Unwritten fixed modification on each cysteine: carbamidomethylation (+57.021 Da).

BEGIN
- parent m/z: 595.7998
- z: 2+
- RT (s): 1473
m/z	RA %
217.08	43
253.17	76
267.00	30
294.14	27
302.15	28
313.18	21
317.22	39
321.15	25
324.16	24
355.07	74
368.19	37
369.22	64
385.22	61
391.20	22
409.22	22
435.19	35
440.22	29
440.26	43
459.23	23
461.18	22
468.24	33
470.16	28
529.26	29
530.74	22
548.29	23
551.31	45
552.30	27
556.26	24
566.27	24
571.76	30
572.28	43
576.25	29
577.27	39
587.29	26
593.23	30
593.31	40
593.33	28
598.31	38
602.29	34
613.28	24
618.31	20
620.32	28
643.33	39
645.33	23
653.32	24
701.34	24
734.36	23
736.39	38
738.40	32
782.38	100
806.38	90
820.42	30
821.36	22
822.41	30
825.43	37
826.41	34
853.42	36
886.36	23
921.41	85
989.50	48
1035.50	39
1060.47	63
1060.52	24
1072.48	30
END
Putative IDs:
#1 IRDYAYAYR, 0.99
PTMs: none; Formula: C55H79N15O15; Theoretical neutral mass: 1189.5880 Da; Error: -2.5 ppm; Backbone bonds with an ion: 6 of 8; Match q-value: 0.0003; Order not fixed by the main ion series: I1-R2, Y8-R9
Fragment annotation: 782.38 = b(6), 806.38 = y(6), 921.41 = y(7), 253.17 = b(2)-NH3, 1060.47 = y(8)-NH3, 385.22 = b(3), 572.28 = y(4), 643.33 = y(5), 368.19 = b(3)-NH3, 825.43 = a(7), 853.42 = b(7), 602.29 = b(5)-NH3, 587.29 = parent-NH3^2+, 321.15 = y(2)-NH3, 548.29 = b(4), 409.22 = y(3), 530.74 = y(8)-NH3^2+

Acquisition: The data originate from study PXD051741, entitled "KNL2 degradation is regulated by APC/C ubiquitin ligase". Sample origin: Arabidopsis thaliana. Conditions of this sample: extract: IgG bead affinity purification, in-gel tryptic digest. The peptides come from proteins digested with trypsin. Measurements were performed with maXis as the instrument.